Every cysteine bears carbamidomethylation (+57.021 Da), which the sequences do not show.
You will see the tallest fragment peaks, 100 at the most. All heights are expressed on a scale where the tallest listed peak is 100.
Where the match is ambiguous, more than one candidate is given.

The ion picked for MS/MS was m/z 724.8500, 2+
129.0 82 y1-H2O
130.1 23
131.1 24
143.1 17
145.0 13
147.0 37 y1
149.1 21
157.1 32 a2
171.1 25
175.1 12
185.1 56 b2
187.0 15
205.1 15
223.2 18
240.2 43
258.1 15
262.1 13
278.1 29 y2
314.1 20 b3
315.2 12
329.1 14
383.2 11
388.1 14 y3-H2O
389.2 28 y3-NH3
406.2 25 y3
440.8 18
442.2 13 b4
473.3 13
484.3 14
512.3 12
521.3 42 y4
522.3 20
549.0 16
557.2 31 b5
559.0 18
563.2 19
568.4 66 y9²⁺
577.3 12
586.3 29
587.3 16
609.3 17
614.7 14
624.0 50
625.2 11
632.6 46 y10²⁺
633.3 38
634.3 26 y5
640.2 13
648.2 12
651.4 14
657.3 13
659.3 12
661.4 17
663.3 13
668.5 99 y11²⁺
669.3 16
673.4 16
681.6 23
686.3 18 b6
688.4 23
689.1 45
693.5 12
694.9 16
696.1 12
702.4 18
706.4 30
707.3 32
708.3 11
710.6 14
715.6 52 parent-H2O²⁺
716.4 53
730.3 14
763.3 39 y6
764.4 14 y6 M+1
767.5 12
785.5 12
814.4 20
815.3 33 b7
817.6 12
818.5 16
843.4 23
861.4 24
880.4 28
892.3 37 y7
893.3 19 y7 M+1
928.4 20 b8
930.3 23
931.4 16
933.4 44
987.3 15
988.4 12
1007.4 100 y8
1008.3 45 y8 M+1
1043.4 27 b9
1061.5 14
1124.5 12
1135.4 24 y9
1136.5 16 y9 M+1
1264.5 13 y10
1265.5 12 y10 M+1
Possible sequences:
1. IAEKDEEIDQMK - 99%
Mods: none | Formula: C60H101N15O24S | Cleavages seen: 11 of 11 | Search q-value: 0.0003 | From protein: Myosin-1 (MYH1, P12882) | Location: 1580-1591 | Taxon: Homo sapiens | Precursor neutral mass: 1447.685 Da | Order not fixed by the main ion series: none

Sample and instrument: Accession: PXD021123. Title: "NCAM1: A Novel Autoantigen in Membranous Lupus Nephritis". The sample analysed here came from Homo sapiens. Sample conditions: material: frozen kidney biopsy tissue; extract: IgG co-immunoprecipitation (protein G beads). The sample was digested using trypsin. Instrument used: Orbitrap Fusion Lumos. Fragment masses are of low resolution, good to about 0.5 m/z.